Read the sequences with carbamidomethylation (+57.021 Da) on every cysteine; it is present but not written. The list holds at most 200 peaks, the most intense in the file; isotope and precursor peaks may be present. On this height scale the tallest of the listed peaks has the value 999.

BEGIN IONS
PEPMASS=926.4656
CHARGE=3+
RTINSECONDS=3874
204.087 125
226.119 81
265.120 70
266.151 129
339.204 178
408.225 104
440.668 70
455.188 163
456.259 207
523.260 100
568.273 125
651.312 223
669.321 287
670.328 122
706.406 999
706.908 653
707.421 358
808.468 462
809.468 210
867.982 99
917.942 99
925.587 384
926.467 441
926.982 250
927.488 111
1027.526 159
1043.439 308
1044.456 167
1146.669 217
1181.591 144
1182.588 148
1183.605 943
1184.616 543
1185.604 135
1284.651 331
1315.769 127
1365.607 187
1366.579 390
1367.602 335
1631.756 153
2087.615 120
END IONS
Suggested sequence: YSEATEHPGAPPQ[Deamidated]PPAPLQPALAPPSR [0.55] / anything else [0.45]
Neutral mass: 2776.375 Da
Labelled peaks:
226.119,internal-PGA
266.151,internal-APP
339.204,internal-PLQ
456.259,y4+
706.406,y14++
706.908,y14++ iso1
808.468,y8+
809.468,y8+ iso1
867.982,y17++
926.467,prec+++
1043.439,b10+
1146.669,y11+
1366.579,b13+
1631.756,b16+

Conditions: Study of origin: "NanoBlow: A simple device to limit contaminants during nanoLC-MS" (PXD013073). organism=Mus musculus. Conditions of this sample: material: brain tryptic digest; dose: 100 ng peptide injected. The proteins had been digested by trypsin. The fragmentation method was HCD, and the measurements were made on Q Exactive.